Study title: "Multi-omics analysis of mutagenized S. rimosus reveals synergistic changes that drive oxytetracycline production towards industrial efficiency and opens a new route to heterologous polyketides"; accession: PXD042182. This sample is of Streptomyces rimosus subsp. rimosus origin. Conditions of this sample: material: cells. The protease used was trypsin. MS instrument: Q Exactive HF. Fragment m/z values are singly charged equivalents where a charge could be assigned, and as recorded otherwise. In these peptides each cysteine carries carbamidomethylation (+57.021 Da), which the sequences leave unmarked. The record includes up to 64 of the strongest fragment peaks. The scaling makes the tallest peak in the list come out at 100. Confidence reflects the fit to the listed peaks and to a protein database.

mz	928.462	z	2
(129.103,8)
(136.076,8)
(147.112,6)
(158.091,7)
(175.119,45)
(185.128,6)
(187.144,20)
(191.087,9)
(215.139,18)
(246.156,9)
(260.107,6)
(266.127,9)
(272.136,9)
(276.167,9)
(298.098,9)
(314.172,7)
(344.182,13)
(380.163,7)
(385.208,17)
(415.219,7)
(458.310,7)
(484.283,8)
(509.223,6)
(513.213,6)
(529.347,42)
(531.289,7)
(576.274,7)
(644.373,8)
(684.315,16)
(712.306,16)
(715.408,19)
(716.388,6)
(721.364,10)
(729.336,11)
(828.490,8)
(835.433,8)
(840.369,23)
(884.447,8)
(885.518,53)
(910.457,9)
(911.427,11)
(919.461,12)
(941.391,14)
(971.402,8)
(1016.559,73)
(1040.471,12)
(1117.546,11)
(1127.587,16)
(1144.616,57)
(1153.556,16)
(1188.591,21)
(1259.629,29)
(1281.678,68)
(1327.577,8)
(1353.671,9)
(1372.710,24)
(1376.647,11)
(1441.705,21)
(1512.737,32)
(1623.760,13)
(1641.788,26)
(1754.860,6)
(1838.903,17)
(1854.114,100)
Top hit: TLEACHQMGLADALVAR
Estimated confidence: confident, 99%
Formula: C77H130N24O25S2
Monoisotopic mass: 1854.9080 Da
Explained intensity: 62%
Backbone bonds with an ion: 15 of 16
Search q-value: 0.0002
Protein: Pentachlorophenol 4-monooxygenase (pcpB3, A0ABY3YUB9)
Protein positions: 55-71
Protein's organism: Streptomyces rimosus
Neutral mass: 1854.909 Da
Stretches of unproven order: L14-V15
Fragment assignments: y1 at 175.119, y2 at 246.156, y4 at 458.310, y5 at 529.347, y6 at 644.373, y7 at 715.408, y8 at 828.490, y9 at 885.518, y10 at 1016.559, y11 at 1144.616, y12 at 1281.678, y13 at 1441.705, y13++ at 721.364, y14 at 1512.737, y15 at 1641.788, y16 at 1754.860, b2 at 215.139, b3 at 344.182, b4 at 415.219, b6 at 712.306, b7 at 840.369, b8 at 971.402, b12 at 1327.577, y1-NH3 at 158.091, y11-NH3 at 1127.587, y15-H2O at 1623.760, a2 at 187.144, a6 at 684.315, prec-H2O++ at 919.461, internal LA at 185.128, internal QM at 260.107, internal HQ at 266.127, internal CH at 298.098, internal LEA at 314.172